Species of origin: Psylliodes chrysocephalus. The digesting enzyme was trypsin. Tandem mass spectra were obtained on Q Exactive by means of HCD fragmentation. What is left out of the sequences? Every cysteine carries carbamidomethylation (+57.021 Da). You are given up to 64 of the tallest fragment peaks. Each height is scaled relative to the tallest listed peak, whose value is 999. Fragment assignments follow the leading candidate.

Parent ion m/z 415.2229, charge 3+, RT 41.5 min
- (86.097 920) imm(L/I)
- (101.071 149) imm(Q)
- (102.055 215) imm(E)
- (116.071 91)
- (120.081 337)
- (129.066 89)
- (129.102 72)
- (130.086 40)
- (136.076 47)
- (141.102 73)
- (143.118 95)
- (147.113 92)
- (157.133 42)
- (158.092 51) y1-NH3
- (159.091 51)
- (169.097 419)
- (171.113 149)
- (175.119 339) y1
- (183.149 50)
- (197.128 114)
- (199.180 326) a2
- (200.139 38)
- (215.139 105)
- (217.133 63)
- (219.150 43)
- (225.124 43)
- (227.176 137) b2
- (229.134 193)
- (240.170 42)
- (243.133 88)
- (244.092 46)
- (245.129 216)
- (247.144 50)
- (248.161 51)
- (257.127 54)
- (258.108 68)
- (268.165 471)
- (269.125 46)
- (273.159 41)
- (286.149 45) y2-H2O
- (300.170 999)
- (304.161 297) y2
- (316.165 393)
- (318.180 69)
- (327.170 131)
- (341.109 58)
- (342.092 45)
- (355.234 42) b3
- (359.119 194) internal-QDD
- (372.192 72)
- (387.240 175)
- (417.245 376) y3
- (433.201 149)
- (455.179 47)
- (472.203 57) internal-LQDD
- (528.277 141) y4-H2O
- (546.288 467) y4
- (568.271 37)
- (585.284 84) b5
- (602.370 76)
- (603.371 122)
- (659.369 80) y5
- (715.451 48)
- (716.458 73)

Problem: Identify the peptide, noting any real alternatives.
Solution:
#1 LLQDDLEIER	0.99